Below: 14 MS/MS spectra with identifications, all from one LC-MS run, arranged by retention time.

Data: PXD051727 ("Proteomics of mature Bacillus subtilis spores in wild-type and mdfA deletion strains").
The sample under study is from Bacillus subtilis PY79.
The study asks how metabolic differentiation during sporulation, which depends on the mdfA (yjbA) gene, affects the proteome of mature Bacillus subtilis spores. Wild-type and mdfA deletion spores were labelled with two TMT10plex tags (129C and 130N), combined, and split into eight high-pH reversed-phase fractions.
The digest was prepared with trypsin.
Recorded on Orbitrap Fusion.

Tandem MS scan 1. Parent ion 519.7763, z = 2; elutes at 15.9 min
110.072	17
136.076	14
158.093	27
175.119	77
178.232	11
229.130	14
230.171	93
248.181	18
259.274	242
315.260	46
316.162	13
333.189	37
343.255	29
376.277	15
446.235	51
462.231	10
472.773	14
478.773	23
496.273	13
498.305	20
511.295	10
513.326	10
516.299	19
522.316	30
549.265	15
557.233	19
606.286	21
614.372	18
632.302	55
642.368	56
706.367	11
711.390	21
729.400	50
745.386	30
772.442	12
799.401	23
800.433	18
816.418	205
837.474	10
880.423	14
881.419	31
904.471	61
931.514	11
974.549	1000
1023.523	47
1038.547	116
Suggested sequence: (+229.16)-LM(+15.99)SESAR
Confidence: 0.90
Could also be: none found
Protein: Succinate dehydrogenase flavoprotein subunit (sdhA, P08065)
Species: Bacillus subtilis
Order not shown by the fragments: S5-A6
Peak identities: 158.09 = y1-NH3, 175.12 = y1, 229.13 = y2-NH3, 230.17 = tag ion, 315.26 = a1, 316.16 = y3-NH3, 333.19 = y3, 343.26 = b1, 462.23 = y4, 513.33 = b3-CH4SO, 549.27 = y5, 632.30 = y6-CH4SO, 642.37 = b4-CH4SO, 706.37 = b4, 729.40 = b5-CH4SO, 800.43 = b6-CH4SO, 1038.55 = parent

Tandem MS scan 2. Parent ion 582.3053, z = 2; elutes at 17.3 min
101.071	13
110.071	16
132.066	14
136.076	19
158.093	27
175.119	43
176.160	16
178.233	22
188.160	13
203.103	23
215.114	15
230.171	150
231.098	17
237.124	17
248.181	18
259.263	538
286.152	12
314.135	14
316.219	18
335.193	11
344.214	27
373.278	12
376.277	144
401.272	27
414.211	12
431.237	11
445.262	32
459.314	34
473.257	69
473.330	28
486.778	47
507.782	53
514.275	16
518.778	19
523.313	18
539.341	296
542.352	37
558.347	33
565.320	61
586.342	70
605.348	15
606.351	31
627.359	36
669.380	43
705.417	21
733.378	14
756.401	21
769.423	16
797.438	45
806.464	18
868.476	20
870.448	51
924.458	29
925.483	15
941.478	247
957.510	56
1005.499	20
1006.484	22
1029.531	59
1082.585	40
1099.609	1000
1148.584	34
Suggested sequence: (+229.16)-NELM(+15.99)QAGR
Confidence: 0.90
Could also be: none found
Protein: HTH-type transcriptional regulator GlnR (glnR, P37582)
Species: Bacillus subtilis
Order not shown by the fragments: Q5-G7
Peak identities: 101.07 = imm(Q), 158.09 = y1-NH3, 175.12 = y1, 215.11 = y2-NH3, 230.17 = tag ion, 286.15 = y3-NH3, 316.22 = a1, 344.21 = b1, 414.21 = y4-NH3, 431.24 = y4, 445.26 = a2, 473.26 = b2, 514.28 = y5-CH4SO, 558.35 = a3, 586.34 = b3, 627.36 = y6-CH4SO, 669.38 = b4-CH4SO, 733.38 = b4, 756.40 = y7-CH4SO, 797.44 = b5-CH4SO, 868.48 = b6-CH4SO

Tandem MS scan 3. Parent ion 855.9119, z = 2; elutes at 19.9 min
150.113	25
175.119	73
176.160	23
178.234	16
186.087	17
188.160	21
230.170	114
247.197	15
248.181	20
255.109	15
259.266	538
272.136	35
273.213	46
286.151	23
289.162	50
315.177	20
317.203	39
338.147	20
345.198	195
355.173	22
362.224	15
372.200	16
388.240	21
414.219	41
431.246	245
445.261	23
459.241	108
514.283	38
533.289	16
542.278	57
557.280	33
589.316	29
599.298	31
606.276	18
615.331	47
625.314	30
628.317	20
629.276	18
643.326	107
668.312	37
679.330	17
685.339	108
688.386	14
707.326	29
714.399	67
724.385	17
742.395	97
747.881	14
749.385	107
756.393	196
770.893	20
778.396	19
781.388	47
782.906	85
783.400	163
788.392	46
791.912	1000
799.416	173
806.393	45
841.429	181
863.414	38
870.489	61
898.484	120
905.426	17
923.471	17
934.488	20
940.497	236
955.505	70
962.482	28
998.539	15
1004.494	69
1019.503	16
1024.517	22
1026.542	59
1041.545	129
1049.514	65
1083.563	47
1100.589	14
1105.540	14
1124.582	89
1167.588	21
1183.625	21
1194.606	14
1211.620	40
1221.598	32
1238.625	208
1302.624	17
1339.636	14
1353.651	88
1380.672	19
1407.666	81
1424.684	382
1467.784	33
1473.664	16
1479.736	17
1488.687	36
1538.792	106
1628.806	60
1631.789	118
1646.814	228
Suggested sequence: (+229.16)-DNM(+15.99)TVGVGAGQM(+15.99)NR
Confidence: 0.90
Could also be: none found
Protein: Bifunctional purine biosynthesis protein PurH (purH, P12048)
Species: Bacillus subtilis
Order not shown by the fragments: A9-M12
Peak identities: 175.12 = y1, 230.17 = tag ion, 272.14 = y2-NH3, 289.16 = y2, 317.20 = a1, 345.20 = b1, 372.20 = y3-CH4SO, 431.25 = a2, 459.24 = b2, 542.28 = b3-CH4SO, 557.28 = y5-CH4SO, 606.28 = b3, 628.32 = y6-CH4SO, 643.33 = b4-CH4SO, 679.33 = a4, 685.34 = y7-CH4SO, 707.33 = b4, 742.40 = b5-CH4SO, 778.40 = a5, 799.42 = b6-CH4SO, 806.39 = b5, 841.43 = y9-CH4SO, 863.41 = b6, 898.48 = b7-CH4SO, 905.43 = y9, 934.49 = a7, 940.50 = y10-CH4SO, 955.51 = b8-CH4SO, 962.48 = b7, 1004.49 = y10, 1019.50 = b8, 1026.54 = b9-CH4SO, 1041.55 = y11-CH4SO, 1083.56 = b10-CH4SO, 1105.54 = y11, 1211.62 = b11-CH4SO, 1302.62 = y13-CH4SO

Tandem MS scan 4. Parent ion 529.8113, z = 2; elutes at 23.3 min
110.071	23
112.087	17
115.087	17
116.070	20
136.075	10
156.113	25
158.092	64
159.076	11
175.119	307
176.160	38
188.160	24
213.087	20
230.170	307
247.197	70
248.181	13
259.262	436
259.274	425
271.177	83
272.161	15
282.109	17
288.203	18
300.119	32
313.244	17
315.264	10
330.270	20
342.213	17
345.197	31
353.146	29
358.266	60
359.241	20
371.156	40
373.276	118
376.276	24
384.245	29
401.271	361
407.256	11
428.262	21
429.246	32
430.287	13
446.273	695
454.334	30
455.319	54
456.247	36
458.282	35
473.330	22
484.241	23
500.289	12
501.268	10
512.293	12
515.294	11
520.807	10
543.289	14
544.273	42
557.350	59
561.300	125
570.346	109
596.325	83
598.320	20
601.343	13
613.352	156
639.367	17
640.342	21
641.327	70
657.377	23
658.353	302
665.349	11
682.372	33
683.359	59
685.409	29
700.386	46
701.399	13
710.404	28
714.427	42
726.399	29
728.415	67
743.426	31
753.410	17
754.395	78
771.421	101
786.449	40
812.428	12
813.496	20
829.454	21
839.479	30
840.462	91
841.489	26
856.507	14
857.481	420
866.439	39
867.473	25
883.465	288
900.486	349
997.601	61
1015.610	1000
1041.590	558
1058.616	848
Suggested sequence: (+229.16)-DIVQQAR
Confidence: 0.90
Could also be: none found
Protein: Uncharacterized protein YmcA (ymcA, O31779)
Species: Bacillus subtilis
Order not shown by the fragments: Q5-A6
Peak identities: 112.09 = imm(R-NH3), 158.09 = y1-NH3, 175.12 = y1, 230.17 = tag ion, 345.20 = b1, 430.29 = a2, 458.28 = b2, 520.81 = parent-H2O²⁺, 557.35 = b3, 601.34 = y5, 685.41 = b4, 714.43 = y6, 867.47 = b6-NH3, 1058.62 = parent

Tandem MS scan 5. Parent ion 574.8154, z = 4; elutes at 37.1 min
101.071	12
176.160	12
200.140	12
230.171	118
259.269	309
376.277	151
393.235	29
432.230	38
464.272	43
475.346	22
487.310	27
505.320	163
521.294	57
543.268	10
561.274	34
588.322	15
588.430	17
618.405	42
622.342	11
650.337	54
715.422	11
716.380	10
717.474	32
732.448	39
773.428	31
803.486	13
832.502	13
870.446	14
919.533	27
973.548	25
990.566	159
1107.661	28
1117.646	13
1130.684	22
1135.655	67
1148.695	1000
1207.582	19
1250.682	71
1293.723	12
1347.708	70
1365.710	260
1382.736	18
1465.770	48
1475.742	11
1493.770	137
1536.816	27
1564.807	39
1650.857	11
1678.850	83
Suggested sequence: (+229.16)-YAGEQK(+229.16)DDQANIEK(+229.16)
Confidence: 0.99
Could also be: none found
Protein: dITP/XTP pyrophosphatase (ysnA, P94558)
Species: Bacillus subtilis
Order not shown by the fragments: Q5-K6
Peak identities: 101.07 = imm(Q), 230.17 = tag ion, 376.28 = y1, 393.24 = b1, 464.27 = b2, 487.31 = y2-H2O, 505.32 = y2, 521.29 = b3, 588.32 = internal K(+229.16)DD, 618.41 = y3, 622.34 = a4, 650.34 = b4, 715.42 = y4-NH3, 716.38 = internal QK(+229.16)DD, 732.45 = y4, 803.49 = y5, 1107.66 = a6, 1117.65 = b6-H2O, 1135.66 = b6, 1250.68 = b7, 1347.71 = b8-H2O, 1365.71 = b8, 1465.77 = a9, 1493.77 = b9, 1536.82 = a10, 1564.81 = b10, 1650.86 = a11, 1678.85 = b11

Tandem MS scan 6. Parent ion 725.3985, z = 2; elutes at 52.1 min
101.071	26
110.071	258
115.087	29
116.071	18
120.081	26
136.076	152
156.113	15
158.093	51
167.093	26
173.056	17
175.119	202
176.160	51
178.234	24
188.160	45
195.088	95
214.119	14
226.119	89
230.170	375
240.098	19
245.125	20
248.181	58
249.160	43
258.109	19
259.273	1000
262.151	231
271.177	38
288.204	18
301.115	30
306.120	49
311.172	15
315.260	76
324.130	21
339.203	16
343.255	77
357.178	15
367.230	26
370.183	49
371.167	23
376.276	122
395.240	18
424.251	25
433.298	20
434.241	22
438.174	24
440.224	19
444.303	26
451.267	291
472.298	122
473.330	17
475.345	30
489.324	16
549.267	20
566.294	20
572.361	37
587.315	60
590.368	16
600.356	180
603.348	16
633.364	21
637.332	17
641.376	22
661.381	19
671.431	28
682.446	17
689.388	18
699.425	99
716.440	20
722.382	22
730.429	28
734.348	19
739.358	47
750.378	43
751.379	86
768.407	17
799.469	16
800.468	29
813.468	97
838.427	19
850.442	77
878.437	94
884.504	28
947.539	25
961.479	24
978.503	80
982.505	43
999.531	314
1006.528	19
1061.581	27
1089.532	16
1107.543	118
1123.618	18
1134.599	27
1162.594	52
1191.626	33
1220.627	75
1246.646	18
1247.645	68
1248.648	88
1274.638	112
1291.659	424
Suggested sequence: (+229.16)-LEQVNADYIR
Confidence: 0.99
Could also be: none found
Protein: Fructosamine kinase FrlD (frlD, O32153)
Species: Bacillus subtilis
Order not shown by the fragments: none
Peak identities: 101.07 = imm(Q), 136.08 = imm(Y), 158.09 = y1-NH3, 175.12 = y1, 230.17 = tag ion, 271.18 = y2-NH3, 288.20 = y2, 301.12 = internal NAD, 315.26 = a1, 343.26 = b1, 357.18 = internal EQV, 434.24 = y3-NH3, 444.30 = a2, 451.27 = y3, 472.30 = b2, 549.27 = y4-NH3, 566.29 = y4, 572.36 = a3, 600.36 = b3, 637.33 = y5, 671.43 = a4, 699.43 = b4, 734.35 = y6-NH3, 751.38 = y6, 813.47 = b5, 850.44 = y7, 884.50 = b6, 961.48 = y8-NH3, 978.50 = y8, 982.51 = b7-NH3, 999.53 = b7, 1089.53 = y9-H2O, 1107.54 = y9, 1134.60 = a8, 1162.59 = b8

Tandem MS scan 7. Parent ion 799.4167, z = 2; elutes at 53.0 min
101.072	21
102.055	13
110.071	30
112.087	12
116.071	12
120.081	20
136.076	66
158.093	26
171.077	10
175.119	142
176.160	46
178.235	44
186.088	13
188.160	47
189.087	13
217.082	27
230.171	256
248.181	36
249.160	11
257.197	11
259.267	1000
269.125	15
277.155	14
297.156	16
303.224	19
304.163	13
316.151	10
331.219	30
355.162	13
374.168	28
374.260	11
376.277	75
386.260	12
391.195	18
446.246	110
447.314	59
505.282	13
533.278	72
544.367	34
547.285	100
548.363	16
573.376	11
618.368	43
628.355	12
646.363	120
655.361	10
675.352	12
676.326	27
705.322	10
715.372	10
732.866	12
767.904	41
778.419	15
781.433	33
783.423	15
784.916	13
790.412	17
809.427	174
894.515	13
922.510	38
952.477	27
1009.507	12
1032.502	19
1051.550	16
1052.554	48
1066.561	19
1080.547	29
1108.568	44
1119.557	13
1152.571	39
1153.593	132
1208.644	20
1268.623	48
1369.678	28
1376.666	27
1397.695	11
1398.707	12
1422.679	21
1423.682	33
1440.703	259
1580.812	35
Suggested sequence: (+229.16)-TDSLYIEGVSER
Confidence: 0.99
Could also be: none found
Protein: DNA-directed RNA polymerase subunit epsilon (rpoY, O31718)
Species: Bacillus subtilis
Order not shown by the fragments: none
Peak identities: 102.06 = imm(E), 112.09 = imm(R-NH3), 136.08 = imm(Y), 158.09 = y1-NH3, 175.12 = y1, 230.17 = tag ion, 303.22 = a1, 304.16 = y2, 316.15 = internal DSL, 331.22 = b1, 374.17 = y3-NH3, 391.20 = y3, 446.25 = b2, 505.28 = a3, 533.28 = b3, 547.29 = y5, 618.37 = a4, 628.36 = b4-H2O, 646.36 = b4, 676.33 = y6, 781.43 = a5, 790.41 = parent-H2O²⁺, 809.43 = b5, 894.52 = a6, 922.51 = b6, 952.48 = y8, 1051.55 = b7, 1108.57 = b8

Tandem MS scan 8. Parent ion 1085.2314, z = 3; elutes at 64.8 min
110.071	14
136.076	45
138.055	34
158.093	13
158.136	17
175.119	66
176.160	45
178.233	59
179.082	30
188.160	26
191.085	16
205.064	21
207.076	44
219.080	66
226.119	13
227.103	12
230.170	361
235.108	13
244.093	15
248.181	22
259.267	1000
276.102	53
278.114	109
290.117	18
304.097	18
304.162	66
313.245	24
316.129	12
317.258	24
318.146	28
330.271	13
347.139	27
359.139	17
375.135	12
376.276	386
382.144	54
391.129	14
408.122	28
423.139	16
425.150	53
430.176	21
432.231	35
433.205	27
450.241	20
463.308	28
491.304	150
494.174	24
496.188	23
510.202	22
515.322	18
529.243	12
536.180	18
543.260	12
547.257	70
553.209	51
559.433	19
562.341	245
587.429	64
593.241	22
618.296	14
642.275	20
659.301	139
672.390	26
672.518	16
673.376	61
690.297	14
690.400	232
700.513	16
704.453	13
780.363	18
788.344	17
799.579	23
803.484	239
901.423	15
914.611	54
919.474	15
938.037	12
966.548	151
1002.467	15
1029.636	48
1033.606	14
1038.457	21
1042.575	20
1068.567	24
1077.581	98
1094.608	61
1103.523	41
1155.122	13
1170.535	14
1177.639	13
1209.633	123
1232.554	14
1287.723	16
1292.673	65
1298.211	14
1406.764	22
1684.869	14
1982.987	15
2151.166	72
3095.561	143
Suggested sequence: (+229.16)-K(+229.16)IVDDEEETK(+229.16)FETTLEPEEER
Confidence: 0.90
Could also be: none found
Protein: Uncharacterized protein YtxO (ytxO, P46916)
Species: Bacillus subtilis
Order not shown by the fragments: T9-K10, F11-E12, P17-E18
Peak identities: 158.09 = y1-NH3, 175.12 = y1, 230.17 = tag ion, 304.16 = y2, 433.21 = y3, 515.32 = b5²⁺, 543.26 = y9-H2O²⁺, 559.43 = a1, 587.43 = b1, 642.28 = y5-NH3, 659.30 = y5, 672.52 = a2, 700.51 = b2, 788.34 = y6, 799.58 = b3, 901.42 = y7, 914.61 = b4, 919.47 = y13²⁺, 938.04 = b10²⁺, 1002.47 = y8, 1029.64 = b5, 1103.52 = y9, 1287.72 = b7, 1298.21 = b16²⁺, 2151.17 = b12

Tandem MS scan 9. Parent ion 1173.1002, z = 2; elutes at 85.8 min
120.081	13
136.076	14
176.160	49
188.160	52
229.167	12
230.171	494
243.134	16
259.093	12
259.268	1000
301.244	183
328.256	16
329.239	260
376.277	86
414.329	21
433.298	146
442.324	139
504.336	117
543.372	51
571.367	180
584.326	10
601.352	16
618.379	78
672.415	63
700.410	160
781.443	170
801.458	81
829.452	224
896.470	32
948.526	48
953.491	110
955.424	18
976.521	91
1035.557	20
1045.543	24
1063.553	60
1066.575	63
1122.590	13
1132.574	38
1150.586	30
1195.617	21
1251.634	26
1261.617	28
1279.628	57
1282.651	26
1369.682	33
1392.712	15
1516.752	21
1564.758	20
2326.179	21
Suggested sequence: (+229.16)-VLEEEFSSELGDYNAGK(+229.16)
Confidence: 0.99
Could also be: none found
Protein: Uncharacterized protein YkzE (ykzE, O31659)
Species: Bacillus subtilis
Order not shown by the fragments: none
Peak identities: 120.08 = imm(F), 136.08 = imm(Y), 230.17 = tag ion, 243.13 = internal LE, 259.09 = internal EE, 301.24 = a1, 329.24 = b1, 376.28 = y1, 414.33 = a2, 433.30 = y2, 442.32 = b2, 504.34 = y3, 543.37 = a3, 571.37 = b3, 601.35 = y4-NH3, 618.38 = y4, 672.42 = a4, 700.41 = b4, 781.44 = y5, 801.46 = a5, 829.45 = b5, 896.47 = y6, 948.53 = a6, 953.49 = y7, 976.52 = b6, 1035.56 = a7, 1045.54 = b7-H2O, 1063.55 = b7, 1066.58 = y8, 1122.59 = a8, 1132.57 = b8-H2O, 1150.59 = b8, 1195.62 = y9, 1251.63 = a9, 1261.62 = b9-H2O, 1279.63 = b9, 1282.65 = y10, 1369.68 = y11, 1392.71 = b10, 1516.75 = y12, 1564.76 = b12

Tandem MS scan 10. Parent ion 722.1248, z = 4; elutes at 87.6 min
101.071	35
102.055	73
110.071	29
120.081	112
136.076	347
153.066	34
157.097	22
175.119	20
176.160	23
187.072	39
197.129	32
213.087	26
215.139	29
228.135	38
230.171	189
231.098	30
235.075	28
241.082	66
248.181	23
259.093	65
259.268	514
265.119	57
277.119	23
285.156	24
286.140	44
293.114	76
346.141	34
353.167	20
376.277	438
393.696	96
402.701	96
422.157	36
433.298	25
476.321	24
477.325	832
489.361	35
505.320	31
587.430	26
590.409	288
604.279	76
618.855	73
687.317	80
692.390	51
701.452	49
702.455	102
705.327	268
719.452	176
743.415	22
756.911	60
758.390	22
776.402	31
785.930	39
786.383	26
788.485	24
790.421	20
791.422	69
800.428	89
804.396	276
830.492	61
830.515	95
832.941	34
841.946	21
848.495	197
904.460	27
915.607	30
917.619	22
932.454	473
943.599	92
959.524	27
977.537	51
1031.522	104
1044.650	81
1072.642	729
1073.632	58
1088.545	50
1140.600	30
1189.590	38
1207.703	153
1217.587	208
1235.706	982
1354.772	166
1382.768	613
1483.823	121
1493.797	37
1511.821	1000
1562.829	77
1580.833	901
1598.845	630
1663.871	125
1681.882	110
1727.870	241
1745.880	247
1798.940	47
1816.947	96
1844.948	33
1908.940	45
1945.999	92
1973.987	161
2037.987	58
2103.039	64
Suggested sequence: (+229.16)-K(+229.16)NELEYFESM(+15.99)YEEEITK(+229.16)
Confidence: 0.99
Could also be: none found
Protein: PhoH-like protein (phoH, P46343)
Species: Bacillus subtilis
Order not shown by the fragments: N2-E3
Peak identities: 102.06 = imm(E), 120.08 = imm(F), 136.08 = imm(Y), 197.13 = internal IT-H2O, 215.14 = internal IT, 230.17 = tag ion, 231.10 = internal EE-CO, 235.08 = internal SM(+15.99), 241.08 = internal EE-H2O, 259.09 = internal EE, 265.12 = internal EY-CO, 277.12 = internal FE, 293.11 = internal EY, 376.28 = y1, 422.16 = internal YEE, 477.33 = y2, 587.43 = b1, 590.41 = y3, 719.45 = y4, 791.42 = b9-NH3²⁺, 830.52 = b3, 848.50 = y5, 915.61 = a4, 943.60 = b4, 959.52 = y6-H2O, 977.54 = y6, 1044.65 = a5, 1072.64 = b5, 1140.60 = y7, 1207.70 = a6, 1235.71 = b6, 1354.77 = a7, 1382.77 = b7, 1483.82 = a8, 1493.80 = b8-H2O, 1511.82 = b8, 1580.83 = b9-H2O, 1598.85 = b9, 1681.88 = b10-CH4SO, 1727.87 = b10-H2O, 1745.88 = b10, 1844.95 = b11-CH4SO, 1908.94 = b11, 1973.99 = b12-CH4SO, 2037.99 = b12, 2103.04 = b13-CH4SO

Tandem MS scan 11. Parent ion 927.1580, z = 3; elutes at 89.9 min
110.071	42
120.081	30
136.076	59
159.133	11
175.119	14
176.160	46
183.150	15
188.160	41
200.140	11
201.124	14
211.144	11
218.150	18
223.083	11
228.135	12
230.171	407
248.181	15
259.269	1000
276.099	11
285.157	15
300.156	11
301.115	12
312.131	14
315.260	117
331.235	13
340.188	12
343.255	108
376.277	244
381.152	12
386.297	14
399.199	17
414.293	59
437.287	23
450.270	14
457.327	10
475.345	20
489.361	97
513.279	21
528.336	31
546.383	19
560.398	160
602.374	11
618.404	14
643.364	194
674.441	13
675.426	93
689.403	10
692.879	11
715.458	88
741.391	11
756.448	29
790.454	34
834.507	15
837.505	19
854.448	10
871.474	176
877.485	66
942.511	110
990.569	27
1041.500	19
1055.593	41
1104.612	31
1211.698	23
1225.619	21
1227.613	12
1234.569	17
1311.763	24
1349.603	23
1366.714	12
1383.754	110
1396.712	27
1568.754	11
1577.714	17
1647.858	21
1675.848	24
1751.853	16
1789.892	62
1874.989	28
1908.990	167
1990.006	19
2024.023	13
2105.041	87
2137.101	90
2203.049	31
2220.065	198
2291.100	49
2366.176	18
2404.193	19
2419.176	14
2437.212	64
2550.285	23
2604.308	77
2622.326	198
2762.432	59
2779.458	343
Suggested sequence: (+229.16)-IANDIDAIRGDYENLSDDALK(+229.16)
Confidence: 0.99
Could also be: none found
Protein: Protein translocase subunit SecA (secA, P28366)
Species: Bacillus subtilis
Order not shown by the fragments: G10-D11, Y12-E13
Peak identities: 136.08 = imm(Y), 200.14 = internal NL-CO, 201.12 = internal LS, 228.14 = internal NL, 230.17 = tag ion, 300.16 = internal IDA, 301.12 = internal AND, 315.26 = a1, 343.26 = b1, 376.28 = y1, 386.30 = a2, 414.29 = b2, 489.36 = y2, 528.34 = b3, 560.40 = y3, 643.36 = b4, 675.43 = y4, 756.45 = b5, 790.45 = y5, 854.45 = b6-NH3, 871.47 = b6, 877.49 = y6, 942.51 = b7, 990.57 = y7, 1055.59 = b8, 1104.61 = y8, 1211.70 = b9, 1366.71 = b11-NH3, 1383.75 = b11, 1396.71 = y10, 1647.86 = a13, 1675.85 = b13, 1789.89 = b14, 1908.99 = y15, 1990.01 = b16, 2024.02 = y16, 2105.04 = b17, 2137.10 = y17, 2203.05 = b18-NH3, 2220.07 = b18, 2291.10 = b19, 2366.18 = y19, 2404.19 = b20, 2437.21 = y20, 2779.46 = parent

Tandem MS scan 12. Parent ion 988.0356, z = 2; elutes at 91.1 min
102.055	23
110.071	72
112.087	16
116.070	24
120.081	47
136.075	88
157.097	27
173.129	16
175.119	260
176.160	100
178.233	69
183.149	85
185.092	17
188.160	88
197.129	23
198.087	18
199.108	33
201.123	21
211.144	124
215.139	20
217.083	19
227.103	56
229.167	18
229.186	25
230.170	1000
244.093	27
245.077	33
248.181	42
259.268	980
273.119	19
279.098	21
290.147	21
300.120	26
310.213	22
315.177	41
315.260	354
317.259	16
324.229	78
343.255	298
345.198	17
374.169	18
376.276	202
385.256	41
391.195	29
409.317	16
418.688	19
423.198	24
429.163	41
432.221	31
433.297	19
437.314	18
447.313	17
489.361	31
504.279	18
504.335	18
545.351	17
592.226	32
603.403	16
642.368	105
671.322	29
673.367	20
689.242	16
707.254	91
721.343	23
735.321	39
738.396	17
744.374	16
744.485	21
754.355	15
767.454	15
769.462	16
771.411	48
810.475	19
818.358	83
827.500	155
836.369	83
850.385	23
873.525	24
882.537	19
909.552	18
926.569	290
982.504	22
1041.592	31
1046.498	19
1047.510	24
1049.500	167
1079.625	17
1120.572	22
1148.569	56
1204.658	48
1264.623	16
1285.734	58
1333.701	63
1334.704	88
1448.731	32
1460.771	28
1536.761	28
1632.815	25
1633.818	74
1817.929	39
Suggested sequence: (+229.16)-LPSDEYDVPLLITDR
Confidence: 0.99
Could also be: none found
Protein: Laccase (cotA, P07788)
Species: Bacillus subtilis
Order not shown by the fragments: P2-S3, P9-L11
Peak identities: 102.06 = imm(E), 112.09 = imm(R-NH3), 136.08 = imm(Y), 175.12 = y1, 230.17 = tag ion, 273.12 = y2-NH3, 290.15 = y2, 300.12 = internal PSD, 310.21 = internal VPL, 315.26 = a1, 324.23 = internal PLL, 343.26 = b1, 374.17 = y3-NH3, 391.20 = y3, 429.16 = internal PSDE, 437.31 = internal PLLI, 504.28 = y4, 592.23 = internal PSDEY, 642.37 = b4, 707.25 = internal PSDEYD, 771.41 = b5, 810.48 = y7-NH3, 827.50 = y7, 926.57 = y8, 1041.59 = y9, 1049.50 = b7, 1120.57 = a8, 1148.57 = b8, 1204.66 = y10, 1333.70 = y11, 1334.70 = y11 M+1, 1448.73 = y12, 1632.82 = y14

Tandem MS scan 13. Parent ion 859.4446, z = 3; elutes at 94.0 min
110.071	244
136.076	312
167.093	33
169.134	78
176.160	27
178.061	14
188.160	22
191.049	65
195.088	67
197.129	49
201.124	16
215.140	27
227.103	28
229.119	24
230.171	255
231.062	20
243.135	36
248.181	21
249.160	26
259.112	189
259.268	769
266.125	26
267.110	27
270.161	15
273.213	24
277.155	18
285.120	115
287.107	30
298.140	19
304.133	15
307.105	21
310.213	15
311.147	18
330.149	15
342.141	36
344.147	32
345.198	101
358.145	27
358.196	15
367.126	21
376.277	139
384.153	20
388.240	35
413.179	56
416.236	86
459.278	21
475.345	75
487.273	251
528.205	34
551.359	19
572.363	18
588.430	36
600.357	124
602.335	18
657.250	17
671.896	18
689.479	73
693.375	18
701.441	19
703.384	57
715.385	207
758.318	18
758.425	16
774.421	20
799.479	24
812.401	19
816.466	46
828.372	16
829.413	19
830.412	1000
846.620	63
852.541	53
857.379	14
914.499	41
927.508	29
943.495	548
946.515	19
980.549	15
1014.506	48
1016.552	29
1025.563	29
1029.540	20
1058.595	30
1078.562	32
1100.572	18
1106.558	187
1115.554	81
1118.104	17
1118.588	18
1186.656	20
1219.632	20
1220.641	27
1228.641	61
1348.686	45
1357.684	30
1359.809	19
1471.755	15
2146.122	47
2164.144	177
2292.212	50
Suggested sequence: (+229.16)-DAALDDLYLELTK(+229.16)EDAGHE
Confidence: 0.99
Could also be: none found
Protein: ABC-type transporter ATP-binding protein EcsA (ecsA, P55339)
Species: Bacillus subtilis
Order not shown by the fragments: H18-E19
Peak identities: 110.07 = imm(H), 136.08 = imm(Y), 167.09 = internal GH-CO, 195.09 = internal GH, 197.13 = internal LT-H2O, 201.12 = internal LD-CO, 215.14 = internal LT, 229.12 = internal LD, 230.17 = tag ion, 231.06 = internal DD, 243.14 = internal LE, 249.16 = internal LY-CO, 266.13 = internal AGH, 267.11 = y2-H2O, 277.16 = internal LY, 285.12 = y2, 342.14 = y3, 344.15 = internal LDD, 345.20 = b1, 388.24 = a2, 413.18 = y4, 416.24 = b2, 459.28 = a3, 487.27 = b3, 528.21 = y5, 572.36 = a4, 600.36 = b4, 602.34 = internal K(+229.16)ED, 657.25 = y6, 701.44 = internal ELTK(+229.16), 703.38 = internal TK(+229.16)ED, 715.39 = b5, 812.40 = b6-H2O, 830.41 = b6, 943.50 = b7, 1014.51 = y7, 1016.55 = b14-NH3²⁺, 1078.56 = a8, 1106.56 = b8, 1115.55 = y8, 1118.10 = b16²⁺, 1228.64 = y9, 1348.69 = b10, 1357.68 = y10, 2146.12 = b15-H2O, 2164.14 = b15, 2292.21 = b17

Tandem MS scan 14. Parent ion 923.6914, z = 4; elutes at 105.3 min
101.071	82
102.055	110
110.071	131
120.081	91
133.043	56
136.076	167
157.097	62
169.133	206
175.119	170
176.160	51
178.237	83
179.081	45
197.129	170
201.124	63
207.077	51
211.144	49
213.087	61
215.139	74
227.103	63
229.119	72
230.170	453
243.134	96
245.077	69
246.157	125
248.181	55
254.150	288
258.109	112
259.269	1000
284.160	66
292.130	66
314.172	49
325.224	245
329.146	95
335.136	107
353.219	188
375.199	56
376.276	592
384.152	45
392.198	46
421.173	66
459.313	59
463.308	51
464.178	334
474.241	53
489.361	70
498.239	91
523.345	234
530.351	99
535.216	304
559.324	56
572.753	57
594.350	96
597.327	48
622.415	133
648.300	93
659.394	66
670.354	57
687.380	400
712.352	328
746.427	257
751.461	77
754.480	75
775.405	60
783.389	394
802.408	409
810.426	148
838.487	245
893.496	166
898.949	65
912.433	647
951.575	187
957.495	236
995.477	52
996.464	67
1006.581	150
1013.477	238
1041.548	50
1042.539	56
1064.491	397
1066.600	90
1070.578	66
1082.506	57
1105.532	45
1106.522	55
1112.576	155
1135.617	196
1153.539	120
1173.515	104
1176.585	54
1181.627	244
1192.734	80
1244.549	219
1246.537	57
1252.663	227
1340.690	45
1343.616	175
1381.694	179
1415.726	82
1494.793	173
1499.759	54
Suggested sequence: (+229.16)-YGFDAETC(+57.02)AVLTSIDEQSADIAM(+15.99)GVDQALEAR
Confidence: 0.99
Could also be: none found
Protein: S-adenosylmethionine synthase (metK, P54419)
Species: Bacillus subtilis
Order not shown by the fragments: Y1-F3, L11-A22, M23-V25, A28-L29
Peak identities: 101.07 = imm(Q), 102.06 = imm(E), 120.08 = imm(F), 133.04 = imm(C(cam)), 136.08 = imm(Y), 175.12 = y1, 230.17 = tag ion, 246.16 = y2, 314.17 = internal ALE, 375.20 = y3, 559.32 = y5, 597.33 = b3, 670.35 = y6-NH3, 687.38 = y6, 712.35 = b4, 783.39 = b5, 802.41 = y7, 912.43 = b6, 995.48 = b7-H2O, 1013.48 = b7, 1105.53 = y10, 1112.58 = y11-CH4SO, 1173.52 = b8, 1244.55 = b9, 1340.69 = y13-CH4SO, 1343.62 = b10